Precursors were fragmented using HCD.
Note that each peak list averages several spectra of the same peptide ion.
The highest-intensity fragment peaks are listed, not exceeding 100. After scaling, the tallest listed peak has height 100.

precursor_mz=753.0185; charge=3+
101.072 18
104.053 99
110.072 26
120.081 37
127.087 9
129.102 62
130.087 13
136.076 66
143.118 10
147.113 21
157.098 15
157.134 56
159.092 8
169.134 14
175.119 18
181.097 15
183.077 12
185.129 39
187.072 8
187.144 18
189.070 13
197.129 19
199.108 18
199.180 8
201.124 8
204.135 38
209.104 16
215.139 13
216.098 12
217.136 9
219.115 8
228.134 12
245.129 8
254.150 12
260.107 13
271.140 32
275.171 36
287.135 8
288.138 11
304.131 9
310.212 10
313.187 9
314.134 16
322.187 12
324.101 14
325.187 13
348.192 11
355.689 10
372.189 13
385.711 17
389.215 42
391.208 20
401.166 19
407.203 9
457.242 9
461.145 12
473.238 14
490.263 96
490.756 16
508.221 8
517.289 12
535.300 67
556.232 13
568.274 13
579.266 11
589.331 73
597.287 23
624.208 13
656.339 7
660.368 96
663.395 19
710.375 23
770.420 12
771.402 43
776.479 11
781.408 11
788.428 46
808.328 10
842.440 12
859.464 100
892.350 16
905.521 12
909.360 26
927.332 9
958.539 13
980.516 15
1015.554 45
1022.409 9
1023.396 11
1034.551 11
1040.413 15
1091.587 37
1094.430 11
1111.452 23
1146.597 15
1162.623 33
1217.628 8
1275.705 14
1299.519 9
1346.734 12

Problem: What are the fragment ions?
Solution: 147.11 is y1 +K | 204.14 is y2 +G | 275.17 is y3 +A | 389.22 is y4 +N | 490.26 is y5 +T | 589.33 is y6 +V | 660.37 is y7 +A | 788.43 is y8 +Q | 859.46 is y9 +A | 958.54 is y10 +V | 1015.55 is y11 +G | 1146.60 is y12 +M | 1217.63 is y13 +A | 185.13 is b2 +AI | 348.19 is b3 +Y | 508.22 is b4 +C(+57.02) | 808.33 is b7 +AND | 1040.41 is b9 +TM | 1111.45 is b10 +A | 1299.52 is b12 +MG | 129.10 is y1-H2O | 130.09 is y1-NH3 | 372.19 is y4-NH3 | 473.24 is y5-NH3 | 770.42 is y8-H2O | 771.40 is y8-NH3 | 385.71 is y8-H2O^2 | 842.44 is y9-NH3 | 892.35 is b8-NH3 | 1022.41 is b9-H2O | 1023.40 is b9-NH3 | 1094.43 is b10-NH3 | 157.13 is a2 | 157.10 is internal GV | 189.07 is internal MG | 201.12 is internal VT | 216.10 is internal TN | 228.13 is internal GVA | 260.11 is internal AMG | 271.14 is internal AQA | 287.14 is internal TNA | 288.14 is internal MGV | 304.13 is internal TMA | 324.10 is internal YC(+57.02) | 461.15 is internal C(+57.02)AND | 101.07 is imm. Q | 104.05 is imm. M | 136.08 is imm. Y

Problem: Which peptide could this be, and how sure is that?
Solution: AIYC(+57.02)ANDTMAMGVAQAVTNAGK [high, 99%]